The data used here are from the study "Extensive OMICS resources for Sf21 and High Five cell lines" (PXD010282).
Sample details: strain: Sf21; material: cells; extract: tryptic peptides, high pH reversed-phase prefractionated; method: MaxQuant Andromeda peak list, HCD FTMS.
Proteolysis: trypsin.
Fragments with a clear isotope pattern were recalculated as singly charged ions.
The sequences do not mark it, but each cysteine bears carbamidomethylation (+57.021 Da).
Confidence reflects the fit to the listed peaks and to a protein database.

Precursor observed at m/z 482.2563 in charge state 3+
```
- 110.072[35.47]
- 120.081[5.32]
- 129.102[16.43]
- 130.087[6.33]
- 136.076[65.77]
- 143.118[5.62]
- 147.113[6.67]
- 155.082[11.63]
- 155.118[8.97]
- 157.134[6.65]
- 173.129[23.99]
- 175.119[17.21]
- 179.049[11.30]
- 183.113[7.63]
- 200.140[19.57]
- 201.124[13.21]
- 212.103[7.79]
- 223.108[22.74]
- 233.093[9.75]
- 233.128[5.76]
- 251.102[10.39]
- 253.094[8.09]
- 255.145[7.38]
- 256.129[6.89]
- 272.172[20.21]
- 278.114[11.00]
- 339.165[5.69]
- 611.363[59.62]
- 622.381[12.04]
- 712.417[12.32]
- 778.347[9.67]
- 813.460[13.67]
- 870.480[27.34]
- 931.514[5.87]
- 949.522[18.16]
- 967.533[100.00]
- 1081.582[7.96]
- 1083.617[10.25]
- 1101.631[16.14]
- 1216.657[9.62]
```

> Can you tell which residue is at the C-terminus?
Residue: arginine (R).

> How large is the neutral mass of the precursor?
Neutral mass: 1443.747 Da; formula: (m/z − 1.00728) × 3.

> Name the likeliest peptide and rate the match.
LSYNPGTTPNKPR
Reliability: 99%

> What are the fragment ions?
  136.076 imm Y
  155.082 PG internal
  173.129 a2
  175.119 y1
  183.113 b2-H2O
  201.124 b2
  212.103 NP internal
  223.108 SY-CO internal
  233.093 SY-H2O internal
  251.102 SY internal
  255.145 y2-NH3
  256.129 PGT internal
  272.172 y2
  278.114 YN internal
  611.363 y5
  712.417 y6
  813.460 y7
  870.480 y8
  949.522 y9-H2O
  967.533 y9
  1081.582 y10

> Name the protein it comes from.
Steroid receptor RNA activator 1 (LOC118262288, A0A9R0EFC4, Spodoptera frugiperda), residues 26 to 38; it is shared, with other genes numbering 1.

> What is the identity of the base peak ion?
m/z 967.533 is due to y9, that is, the last 9 residues (PGTTPNKPR), charge 1+.

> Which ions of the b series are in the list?
b2.

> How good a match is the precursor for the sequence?
Calculated m/z: 482.2563; error: 0.0 ppm.